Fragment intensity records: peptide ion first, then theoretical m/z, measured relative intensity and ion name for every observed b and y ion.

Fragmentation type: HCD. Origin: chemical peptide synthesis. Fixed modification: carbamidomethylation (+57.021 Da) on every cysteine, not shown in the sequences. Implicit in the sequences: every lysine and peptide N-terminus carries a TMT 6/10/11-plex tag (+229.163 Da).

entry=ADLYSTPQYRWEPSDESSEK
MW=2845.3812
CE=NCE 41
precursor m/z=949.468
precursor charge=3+
# m/z	rel. int.	annotation
301.207	390	b1
376.276	929	y1
416.234	999	b2
505.318	170	y2
529.318	340	b3
592.350	90	y3
679.382	160	y4
692.382	320	b4
779.414	230	b5
808.425	190	y5
870.433	90	b12^2
880.461	180	b6
1010.484	60	y7
1019.989	80	b15^2
1107.537	240	y8
1159.542	50	y17^2
//

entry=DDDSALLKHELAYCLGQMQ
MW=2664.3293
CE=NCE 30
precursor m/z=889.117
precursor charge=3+
# m/z	rel. int.	annotation
147.076	890	y1
278.117	999	y2
345.197	109	b1
406.175	87	y3
460.224	195	b2
463.197	87	y4
575.251	304	b3
658.877	565	b8^2
727.406	434	b9^2
791.927	738	b10^2
846.404	130	b6
848.470	847	b11^2
883.988	738	b12^2
965.520	695	b13^2
967.016	130	y14^2
1045.535	282	b14^2
1046.050	608	y16^2
1102.077	261	b15^2
1103.563	152	y17^2
1194.617	543	b17^2
1260.137	152	b18^2
//

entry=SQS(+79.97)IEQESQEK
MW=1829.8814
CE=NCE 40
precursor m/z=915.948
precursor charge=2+
# m/z	rel. int.	annotation
317.202	699	b1
376.276	999	y1
445.261	509	b2
505.318	430	y2
633.377	230	y3
720.409	579	y4
849.452	360	y5
977.510	240	y6
1106.553	250	y7
1219.637	130	y8
//

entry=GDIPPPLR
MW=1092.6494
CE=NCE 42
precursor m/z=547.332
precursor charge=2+
# m/z	rel. int.	annotation
175.119	559	y1
287.192	50	b1
288.203	20	y2
290.184	10	y5^2
385.256	50	y3
402.219	969	b2
482.309	110	y4
515.303	999	b3
579.361	340	y5
612.355	100	b4
692.445	330	y6
709.408	20	b5
807.472	10	y7
//

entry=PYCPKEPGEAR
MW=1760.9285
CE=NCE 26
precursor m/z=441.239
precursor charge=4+
# m/z	rel. int.	annotation
175.119	50	y1
246.156	110	y2
265.140	110	y5^2
371.547	60	y8^3
424.890	70	y9^3
432.220	60	y4
490.286	350	b2
508.290	70	y7^2
529.273	589	y5
552.817	20	b5^2
556.817	999	y8^2
617.339	90	b6^2
636.832	280	y9^2
650.317	40	b3
658.315	80	y6
//

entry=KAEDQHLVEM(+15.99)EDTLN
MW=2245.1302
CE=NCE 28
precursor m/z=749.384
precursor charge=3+
# m/z	rel. int.	annotation
133.061	379	y1
246.145	345	y2
347.193	34	y3
451.771	448	b4^2
515.800	69	b5^2
584.330	517	b6^2
640.872	723	b7^2
690.406	999	b8^2
754.927	448	b9^2
828.445	172	b10^2
892.966	103	b11^2
902.535	69	b4
950.480	276	b12^2
1001.004	276	b13^2
1057.546	69	b14^2
//

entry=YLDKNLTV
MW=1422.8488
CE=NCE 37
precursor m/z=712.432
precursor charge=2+
# m/z	rel. int.	annotation
219.134	60	y2
393.234	579	b1
489.805	180	b4^2
506.318	250	b2
546.826	859	b5^2
603.368	599	b6^2
621.345	999	b3
653.892	390	b7^2
803.519	519	y5
918.546	160	y6
978.602	20	b4
1031.630	200	y7
1092.645	30	b5
1205.729	20	b6
//

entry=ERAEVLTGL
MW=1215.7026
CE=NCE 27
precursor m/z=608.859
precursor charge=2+
# m/z	rel. int.	annotation
132.102	60	y1
189.123	260	y2
290.171	320	y3
358.200	240	b4^2
359.213	50	b1
403.255	60	y4
407.735	190	b5^2
464.277	470	b6^2
514.801	999	b7^2
515.314	370	b2
543.311	709	b8^2
586.351	90	b3
715.394	60	b4
814.462	80	b5
858.504	30	y8
927.546	280	b6
1028.594	110	b7
1085.615	40	b8
//

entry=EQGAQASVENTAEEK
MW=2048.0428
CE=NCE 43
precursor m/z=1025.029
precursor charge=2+
# m/z	rel. int.	annotation
359.213	999	b1
376.276	749	y1
487.271	559	b2
505.318	460	y2
544.293	669	b3
615.330	609	b4
634.361	230	y3
705.398	240	y4
743.389	719	b5
806.446	150	y5
814.426	370	b6
901.458	340	b7
920.489	130	y6
1000.526	100	b8
1049.531	120	y7
1129.569	100	b9
1148.600	40	y8
1235.632	50	y9
1243.612	60	b10
1306.669	50	y10
1344.659	20	b11
1415.696	20	b12
1544.739	10	b13
//

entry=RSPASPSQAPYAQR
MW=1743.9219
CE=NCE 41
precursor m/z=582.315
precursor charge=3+
# m/z	rel. int.	annotation
175.119	400	y1
193.639	80	b1^2
237.155	70	b2^2
285.682	20	b3^2
303.178	60	y2
317.669	150	y5^2
321.200	50	b4^2
364.716	200	b5^2
374.215	180	y3
386.271	100	b1
413.243	80	b6^2
456.759	200	b7^2
473.303	50	b2
520.788	490	b8^2
537.278	260	y4
556.307	320	b9^2
570.356	20	b3
604.833	50	b10^2
634.331	999	y5
641.393	80	b4
686.365	50	b11^2
705.368	390	y6
721.883	20	b12^2
728.425	140	b5
785.912	20	b13^2
833.426	150	y7
912.510	110	b7
920.458	250	y8
1017.511	150	y9
1040.569	50	b8
1104.543	40	y10
1111.606	40	b9
1272.633	30	y12
//

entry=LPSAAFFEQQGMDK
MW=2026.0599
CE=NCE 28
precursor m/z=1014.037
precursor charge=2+
# m/z	rel. int.	annotation
343.254	999	b1
376.276	500	y1
598.376	83	b4
669.413	83	b5
679.365	166	y4
842.914	333	y13^2
935.482	83	y6
1684.820	83	y13
//

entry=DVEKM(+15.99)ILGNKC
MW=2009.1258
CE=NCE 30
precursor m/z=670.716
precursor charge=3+
# m/z	rel. int.	annotation
179.048	185	y1
345.197	771	b1
410.731	43	y5^2
444.266	185	b2
465.787	442	b4^2
536.306	214	y2
539.304	542	b5^2
573.308	357	b3
595.846	728	b6^2
652.388	771	b7^2
680.899	143	b8^2
707.371	999	y4
719.420	157	y8^2
737.921	57	b9^2
783.941	100	y9^2
820.455	485	y5
833.475	143	y10^2
933.539	100	y6
//

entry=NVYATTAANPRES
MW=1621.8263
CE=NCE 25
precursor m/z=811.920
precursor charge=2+
# m/z	rel. int.	annotation
344.213	420	b1
443.282	889	b2
488.246	330	y4
602.289	160	y5
606.345	390	b3
673.326	200	y6
677.382	430	b4
694.878	480	b11^2
744.363	150	y7
759.399	999	b12^2
778.430	190	b5
845.411	200	y8
946.459	200	y9
950.514	140	b7
1017.496	350	y10
1021.552	240	b8
1135.594	420	b9
1180.559	549	y11
1279.628	240	y12
//

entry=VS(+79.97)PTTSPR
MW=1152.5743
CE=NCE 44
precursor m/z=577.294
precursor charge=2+
# m/z	rel. int.	annotation
175.119	789	y1
272.172	699	y2
329.239	759	b1
359.204	310	y3
460.251	180	y4
496.237	100	b2
561.299	70	y5
658.352	999	y6
//